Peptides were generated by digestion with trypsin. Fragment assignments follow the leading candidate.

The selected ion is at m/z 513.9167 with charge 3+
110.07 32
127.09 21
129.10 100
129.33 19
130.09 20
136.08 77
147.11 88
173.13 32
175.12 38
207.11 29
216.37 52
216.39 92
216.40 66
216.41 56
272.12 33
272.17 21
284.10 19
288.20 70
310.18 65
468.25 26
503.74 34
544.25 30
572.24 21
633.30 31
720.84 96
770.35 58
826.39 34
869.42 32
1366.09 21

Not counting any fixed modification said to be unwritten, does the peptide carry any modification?
Negative.

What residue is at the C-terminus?
Lysine, symbol K.

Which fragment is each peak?
  147.11 y1 +K
  310.18 y2 +Y
  633.30 y5 +GHE
  770.35 y6 +H
  869.42 y7 +V
  503.74 y8++ +H
  720.84 y12++
  272.12 b3 +VGD
  130.09 y1-NH3
  129.10 a2
  110.07 H immonium
  136.08 Y immonium

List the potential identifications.
VGDVYHVHGHEYK
Match confidence: 99%

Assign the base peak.
mz=129.10; ion=a2; description=the first 2 residues (VG), charge 1+, minus CO

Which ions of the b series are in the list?
b3.